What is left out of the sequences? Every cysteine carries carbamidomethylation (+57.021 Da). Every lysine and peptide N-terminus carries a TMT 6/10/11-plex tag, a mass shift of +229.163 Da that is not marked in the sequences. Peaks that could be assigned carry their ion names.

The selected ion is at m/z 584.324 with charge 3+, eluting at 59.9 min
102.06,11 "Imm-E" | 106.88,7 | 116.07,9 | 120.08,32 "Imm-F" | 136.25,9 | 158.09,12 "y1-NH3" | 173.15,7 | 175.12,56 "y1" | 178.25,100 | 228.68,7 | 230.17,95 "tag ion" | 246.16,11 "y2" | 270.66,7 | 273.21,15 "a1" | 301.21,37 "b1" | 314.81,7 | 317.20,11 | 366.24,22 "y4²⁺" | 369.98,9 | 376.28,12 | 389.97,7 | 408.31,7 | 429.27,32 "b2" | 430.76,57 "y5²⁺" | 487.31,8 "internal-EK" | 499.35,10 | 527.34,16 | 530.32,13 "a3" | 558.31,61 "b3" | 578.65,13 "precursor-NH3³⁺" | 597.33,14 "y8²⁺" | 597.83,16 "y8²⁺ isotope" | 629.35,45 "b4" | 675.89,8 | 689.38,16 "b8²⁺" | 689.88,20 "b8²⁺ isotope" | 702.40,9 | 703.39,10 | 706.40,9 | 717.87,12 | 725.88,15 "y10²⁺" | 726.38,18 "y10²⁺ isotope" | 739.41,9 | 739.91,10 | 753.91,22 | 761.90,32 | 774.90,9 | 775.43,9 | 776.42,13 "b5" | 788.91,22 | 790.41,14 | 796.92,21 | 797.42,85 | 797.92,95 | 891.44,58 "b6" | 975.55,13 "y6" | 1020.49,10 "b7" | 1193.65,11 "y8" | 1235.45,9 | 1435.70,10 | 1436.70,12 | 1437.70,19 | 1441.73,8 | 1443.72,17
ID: AQEAFDEKQAR
Confidence: 0.99
Modifications: only the fixed ones; Molecular formula: C70[13C]8H125N19[15N]2O24; Explained intensity: 52%; Bond coverage: 10 of 10; Stretches of unproven order: none

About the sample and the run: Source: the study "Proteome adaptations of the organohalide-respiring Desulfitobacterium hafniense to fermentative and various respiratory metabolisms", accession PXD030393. The biological source of the sample is Desulfitobacterium hafniense DCB-2. The sample: strain: DCB-2; material: cells; extract: OFF-Gel peptide fraction; fraction: 03. The digesting enzyme was trypsin. MS/MS on Orbitrap Fusion Lumos, fragmentation by HCD.